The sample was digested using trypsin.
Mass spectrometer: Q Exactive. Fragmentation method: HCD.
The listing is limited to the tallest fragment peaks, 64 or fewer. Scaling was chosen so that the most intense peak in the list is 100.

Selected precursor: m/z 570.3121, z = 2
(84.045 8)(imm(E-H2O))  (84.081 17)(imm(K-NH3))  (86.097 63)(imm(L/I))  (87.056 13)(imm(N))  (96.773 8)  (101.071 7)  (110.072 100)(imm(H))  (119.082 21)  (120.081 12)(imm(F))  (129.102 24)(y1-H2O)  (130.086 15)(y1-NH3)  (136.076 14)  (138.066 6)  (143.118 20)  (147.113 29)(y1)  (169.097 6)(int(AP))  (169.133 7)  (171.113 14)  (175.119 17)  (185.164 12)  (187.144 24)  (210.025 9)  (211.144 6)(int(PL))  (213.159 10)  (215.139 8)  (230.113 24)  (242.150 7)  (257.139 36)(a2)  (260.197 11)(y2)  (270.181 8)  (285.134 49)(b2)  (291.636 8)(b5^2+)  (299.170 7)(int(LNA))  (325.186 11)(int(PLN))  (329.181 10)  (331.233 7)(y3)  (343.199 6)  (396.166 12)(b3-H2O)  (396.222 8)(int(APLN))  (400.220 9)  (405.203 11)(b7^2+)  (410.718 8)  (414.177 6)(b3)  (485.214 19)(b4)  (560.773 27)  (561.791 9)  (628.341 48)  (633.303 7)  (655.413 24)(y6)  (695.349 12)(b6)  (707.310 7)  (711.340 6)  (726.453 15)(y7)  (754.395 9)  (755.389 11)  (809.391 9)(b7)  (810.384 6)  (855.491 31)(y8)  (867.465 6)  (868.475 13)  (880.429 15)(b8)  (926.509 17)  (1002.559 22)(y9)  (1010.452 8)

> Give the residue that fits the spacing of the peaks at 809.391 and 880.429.
Here the gap is 71.038, a match for alanine (A) with its residue mass of 71.037.

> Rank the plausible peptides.
* HFEAPLNALK, 0.99

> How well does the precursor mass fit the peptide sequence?
-3.4 ppm, based on a calculated m/z of 570.3140.